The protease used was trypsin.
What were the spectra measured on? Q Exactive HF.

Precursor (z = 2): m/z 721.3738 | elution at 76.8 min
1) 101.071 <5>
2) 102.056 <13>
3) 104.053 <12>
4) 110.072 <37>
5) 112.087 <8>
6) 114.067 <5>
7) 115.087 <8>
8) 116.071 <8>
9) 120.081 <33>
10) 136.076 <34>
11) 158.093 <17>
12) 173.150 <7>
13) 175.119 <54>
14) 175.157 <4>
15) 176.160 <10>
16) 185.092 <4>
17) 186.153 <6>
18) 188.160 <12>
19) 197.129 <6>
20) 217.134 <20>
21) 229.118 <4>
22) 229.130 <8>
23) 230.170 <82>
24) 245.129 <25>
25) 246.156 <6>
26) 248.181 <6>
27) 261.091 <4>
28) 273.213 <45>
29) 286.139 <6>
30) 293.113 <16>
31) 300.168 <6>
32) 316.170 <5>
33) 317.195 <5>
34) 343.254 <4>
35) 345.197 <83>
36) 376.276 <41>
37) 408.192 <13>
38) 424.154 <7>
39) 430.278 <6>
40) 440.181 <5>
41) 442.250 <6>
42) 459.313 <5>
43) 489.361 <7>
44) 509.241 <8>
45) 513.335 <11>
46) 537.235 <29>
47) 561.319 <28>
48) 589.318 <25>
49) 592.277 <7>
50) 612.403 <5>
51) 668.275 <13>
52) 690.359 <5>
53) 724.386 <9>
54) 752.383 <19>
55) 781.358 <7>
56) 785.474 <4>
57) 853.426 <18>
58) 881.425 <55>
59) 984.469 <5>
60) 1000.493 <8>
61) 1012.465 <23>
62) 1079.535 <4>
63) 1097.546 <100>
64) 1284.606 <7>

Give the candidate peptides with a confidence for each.
  [TMT6plex]-DPFYEMLAAR: high, 99%

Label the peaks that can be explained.
y1 175.12 | y2 246.16 | y3 317.20 | y4 430.28 | y5 561.32 | y6 690.36 | y7 853.43 | y8 1000.49 | y9 1097.55 | b1 345.20 | b2 442.25 | b3 589.32 | b4 752.38 | b5 881.43 | b6 1012.47 | y1-17 158.09 | y2-17 229.13 | y3-17 300.17 | y9-18 1079.54 | a4 724.39 | a6 984.47 | int PF-28 217.13 | int PF 245.13 | int EM 261.09 | int YE 293.11 | int MLA 316.17 | int PFY 408.19 | int YEM 424.15 | int FYE 440.18 | int PFYE 537.24 | int PFYEM 668.28 | int PFYEML 781.36 | imm E 102.06 | imm M 104.05 | imm R-17 112.09 | imm F 120.08 | imm Y 136.08 | whole tag 230.17

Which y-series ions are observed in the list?
y1, y2, y3, y4, y5, y6, y7, y8 and y9.